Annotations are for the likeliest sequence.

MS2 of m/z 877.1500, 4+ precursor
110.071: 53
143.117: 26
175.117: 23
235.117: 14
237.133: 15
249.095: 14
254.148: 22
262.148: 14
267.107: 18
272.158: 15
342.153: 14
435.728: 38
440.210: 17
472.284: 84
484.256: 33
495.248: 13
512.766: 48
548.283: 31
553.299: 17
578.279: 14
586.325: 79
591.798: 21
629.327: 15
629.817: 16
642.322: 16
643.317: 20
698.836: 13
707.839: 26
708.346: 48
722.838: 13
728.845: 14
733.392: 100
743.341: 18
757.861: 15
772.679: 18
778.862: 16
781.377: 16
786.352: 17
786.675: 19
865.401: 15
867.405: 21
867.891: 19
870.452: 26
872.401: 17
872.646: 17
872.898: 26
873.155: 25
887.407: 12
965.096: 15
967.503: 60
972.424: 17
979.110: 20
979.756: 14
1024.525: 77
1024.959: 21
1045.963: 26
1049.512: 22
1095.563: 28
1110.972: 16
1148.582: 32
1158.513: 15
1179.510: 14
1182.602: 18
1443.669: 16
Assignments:
ion	m/z
y1	175.12
y2	262.15
y4	472.28
y5	586.33
y6	733.39
y7	870.45
y7^2	435.73
y8	967.50
y8^2	484.26
y9	1024.53
y9^2	512.77
y10	1095.56
y10^2	548.28
y11	1182.60
y11^2	591.80
y12^2	642.32
y13	1443.67
precursor-H2O^4	872.65
precursor-NH3^4	872.90
int. PH	235.12
int. HV	237.13
int. HE-H2O	249.10
int. HE	267.11
int. HGF	342.15
imm. H	110.07
precursor-NH3^4+i	873.16
Ranked matches:
1. [+43.0058]-LTEGLHGFHVHEFGDNTAGC[+57.0215]TSAGPHFNPLSR, high
Mods: carbamylation on the N-terminus and carbamidomethylation on C20 | Molecular formula: C152H221N47O48S | Calculated monoisotopic mass: 3504.6018 Da | Matched intensity: 56% | Source protein: Superoxide dismutase [Cu-Zn] (SOD1, P00441) | Position in protein: 39-70 | Species: Homo sapiens | Precursor neutral mass: 3504.571 Da | Order taken from the database: L1-G19, P29-L30

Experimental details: The sample was sourced from Homo sapiens. How were the ions fragmented? By HCD.